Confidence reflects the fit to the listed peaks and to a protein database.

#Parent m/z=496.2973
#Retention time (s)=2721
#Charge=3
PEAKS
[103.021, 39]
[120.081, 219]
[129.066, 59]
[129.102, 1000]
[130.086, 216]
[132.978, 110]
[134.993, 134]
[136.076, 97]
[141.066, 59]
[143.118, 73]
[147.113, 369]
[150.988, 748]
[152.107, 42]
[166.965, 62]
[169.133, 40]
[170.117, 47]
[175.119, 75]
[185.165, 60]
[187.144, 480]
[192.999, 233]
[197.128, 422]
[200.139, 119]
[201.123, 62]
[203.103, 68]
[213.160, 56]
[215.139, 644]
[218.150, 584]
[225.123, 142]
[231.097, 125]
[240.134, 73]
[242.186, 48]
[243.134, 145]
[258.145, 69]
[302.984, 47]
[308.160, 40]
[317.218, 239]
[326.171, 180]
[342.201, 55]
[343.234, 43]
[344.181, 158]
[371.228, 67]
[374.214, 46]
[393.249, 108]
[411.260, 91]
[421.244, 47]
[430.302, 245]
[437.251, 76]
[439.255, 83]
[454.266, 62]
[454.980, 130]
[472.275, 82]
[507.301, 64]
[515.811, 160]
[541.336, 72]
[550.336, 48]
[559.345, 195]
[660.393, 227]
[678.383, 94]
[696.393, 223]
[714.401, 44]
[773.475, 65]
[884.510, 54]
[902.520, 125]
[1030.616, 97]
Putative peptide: ELTIKELTELVAK, very high, 99%
Mods: none
Formula: C67H119N15O22
Bonds covered: 11 of 12
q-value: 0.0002
Protein match: GDP-L-fucose synthase (fcl, C7G786)
Position in protein: 247-259
Taxon: Roseburia intestinalis
Neutral mass: 1485.870 Da
Residues the ladder does not order: E1-L2
Peaks accounted for: 129.102 -> y1-H2O; 130.086 -> y1-NH3; 147.113 -> y1; 185.165 -> int(LV-CO); 200.139 -> y2-H2O; 201.123 -> y2-NH3; 203.103 -> int(TE-CO); 213.160 -> int(LV); 215.139 -> a2; 218.150 -> y2; 225.123 -> b2-H2O; 231.097 -> int(TE); 240.134 -> int(KE-H2O); 242.186 -> int(IK); 243.134 -> b2; 258.145 -> int(KE); 317.218 -> y3; 326.171 -> b3-H2O; 342.201 -> int(ELV); 343.234 -> int(TIK); 344.181 -> b3; 371.228 -> int(IKE); 430.302 -> y4; 439.255 -> b4-H2O; 472.275 -> int(TIKE); 507.301 -> y9-NH3 2+; 515.811 -> y9 2+; 541.336 -> y5-H2O; 559.345 -> y5; 660.393 -> y6; 696.393 -> b6-H2O; 714.401 -> b6; 773.475 -> y7; 884.510 -> y8-H2O; 902.520 -> y8; 1030.616 -> y9

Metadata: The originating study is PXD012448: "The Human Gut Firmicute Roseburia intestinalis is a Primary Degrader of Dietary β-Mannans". Sample: Roseburia intestinalis L1-82. Sample conditions: strain: L1-82; genome: PRJNA30005; medium: YCFA with 0.5% acetylated galactoglucomannan; time: mid-exponential phase. The enzyme used for digestion was trypsin. Instrument: Q Exactive (fragmentation by HCD).